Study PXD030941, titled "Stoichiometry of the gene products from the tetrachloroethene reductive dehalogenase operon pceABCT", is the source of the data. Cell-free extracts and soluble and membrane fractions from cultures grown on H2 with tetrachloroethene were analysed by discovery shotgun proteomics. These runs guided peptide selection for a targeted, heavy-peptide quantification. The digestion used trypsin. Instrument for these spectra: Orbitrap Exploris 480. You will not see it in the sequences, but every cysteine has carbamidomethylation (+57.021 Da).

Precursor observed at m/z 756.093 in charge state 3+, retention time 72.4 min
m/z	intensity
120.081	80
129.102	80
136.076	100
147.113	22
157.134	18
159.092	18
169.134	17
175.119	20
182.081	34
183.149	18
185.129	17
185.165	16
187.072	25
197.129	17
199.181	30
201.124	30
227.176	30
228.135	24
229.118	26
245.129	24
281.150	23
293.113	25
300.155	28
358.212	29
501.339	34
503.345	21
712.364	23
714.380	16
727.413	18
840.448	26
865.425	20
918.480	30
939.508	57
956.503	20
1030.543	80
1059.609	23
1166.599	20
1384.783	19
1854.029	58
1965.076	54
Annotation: 147.113 -> y1, 1030.543 -> y10, 1854.029 -> y18, 187.072 -> b2, 300.155 -> b3, 712.364 -> b7, 129.102 -> y1-H2O
Peptide call: GELLNNALGILKPVIGEASTEK
Chance of being right: 90%
Mods: none
Elemental formula: C100H172N26O33
Calculated mass: 2265.2580 Da
Bonds covered: 6 of 21
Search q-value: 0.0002
Cleavage: one end was not made by the enzyme